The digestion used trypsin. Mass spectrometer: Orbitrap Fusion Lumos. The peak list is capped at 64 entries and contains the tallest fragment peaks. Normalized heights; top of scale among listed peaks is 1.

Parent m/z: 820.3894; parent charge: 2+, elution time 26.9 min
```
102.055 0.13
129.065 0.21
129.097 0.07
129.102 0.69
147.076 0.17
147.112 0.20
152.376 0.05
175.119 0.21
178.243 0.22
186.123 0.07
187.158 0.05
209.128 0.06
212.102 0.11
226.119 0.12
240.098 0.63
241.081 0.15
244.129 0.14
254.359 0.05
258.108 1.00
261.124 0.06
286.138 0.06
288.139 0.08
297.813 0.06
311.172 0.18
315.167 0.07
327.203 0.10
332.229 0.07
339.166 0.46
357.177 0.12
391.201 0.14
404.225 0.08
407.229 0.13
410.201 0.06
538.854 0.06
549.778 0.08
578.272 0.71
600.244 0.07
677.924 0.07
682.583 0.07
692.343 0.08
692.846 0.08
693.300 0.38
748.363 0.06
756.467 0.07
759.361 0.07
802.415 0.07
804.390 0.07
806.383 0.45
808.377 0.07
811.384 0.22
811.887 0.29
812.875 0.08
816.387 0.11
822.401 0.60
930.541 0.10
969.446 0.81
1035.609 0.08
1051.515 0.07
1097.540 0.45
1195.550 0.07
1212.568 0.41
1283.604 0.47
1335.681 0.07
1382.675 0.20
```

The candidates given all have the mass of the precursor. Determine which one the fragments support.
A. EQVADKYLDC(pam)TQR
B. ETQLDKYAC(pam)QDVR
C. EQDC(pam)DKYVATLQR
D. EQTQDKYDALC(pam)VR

A - EQVADKYLDC(pam)TQR. Matched b and y ions per candidate: 12 for A, 1 for B, 3 for C and 3 for D.

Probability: 90%
Labelled peaks:
  175.119 y1
  404.225 y3
  578.272 y4
  693.300 y5
  806.383 y6
  969.446 y7
  1097.540 y8
  1212.568 y9
  1283.604 y10
  1382.675 y11
  258.108 b2
  357.177 b3
  1195.550 y9-17
  240.098 b2-18
  241.081 b2-17
  339.166 b3-18
  410.201 b4-18
  816.387 b7-18
  102.055 a1
  811.384 precursor-18^2
  244.129 int(DK)
  286.138 int(VAD)
  315.167 int(ADK)
  811.887 precursor-18^2 isotope